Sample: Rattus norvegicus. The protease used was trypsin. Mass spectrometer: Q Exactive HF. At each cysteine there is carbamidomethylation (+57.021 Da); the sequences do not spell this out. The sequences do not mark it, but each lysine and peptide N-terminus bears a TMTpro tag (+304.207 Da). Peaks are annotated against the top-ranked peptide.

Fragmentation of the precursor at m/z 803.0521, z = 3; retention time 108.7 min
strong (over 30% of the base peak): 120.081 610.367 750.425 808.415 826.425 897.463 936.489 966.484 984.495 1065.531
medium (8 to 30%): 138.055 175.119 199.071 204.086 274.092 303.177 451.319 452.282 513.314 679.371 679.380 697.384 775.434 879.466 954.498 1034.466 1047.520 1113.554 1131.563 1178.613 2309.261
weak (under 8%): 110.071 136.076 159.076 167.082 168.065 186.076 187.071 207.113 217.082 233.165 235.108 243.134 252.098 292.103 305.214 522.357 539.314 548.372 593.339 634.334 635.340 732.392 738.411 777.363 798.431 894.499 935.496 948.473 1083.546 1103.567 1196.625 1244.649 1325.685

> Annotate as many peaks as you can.
175.119 y1 +R
303.177 y3 +GA
513.314 y5 +PL
610.367 y6 +P
777.363 y7 +S[Phospho]
1034.466 y10 +GEA
452.282 b1 +F
539.314 b2 +S
697.384 b4 +AS
826.425 b5 +E
897.463 b6 +A
984.495 b7 +S
1131.563 b8 +F
1244.649 b9 +L
593.339 y6-NH3
750.425 y8-H3PO4
936.489 y10-H3PO4
1065.531 y11-H3PO4
1178.613 y12-H3PO4
1325.685 y13-H3PO4
679.371 b4-H2O
808.415 b5-H2O
966.484 b7-H2O
1113.554 b8-H2O
798.431 a5
1103.567 a8
159.076 internal-SA
187.071 internal-EG
199.071 internal-SE-H2O
207.113 internal-SF-CO
217.082 internal-SE
235.108 internal-SF
243.134 internal-LE
120.081 Imm-F
305.214 intact tag

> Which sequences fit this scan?
FSASEASFLEGEAS[Phospho]PPLGAR [0.99]

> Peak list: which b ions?
b1, b2, b4, b5, b6, b7, b8 and b9.

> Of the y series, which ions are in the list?
y1, y3, y5, y6, y7 and y10.

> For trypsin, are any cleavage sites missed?
No, none.

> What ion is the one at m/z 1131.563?
The identity of the m/z 1131.563 peak is b8: the first 8 residues (FSASEASF), charge 1+.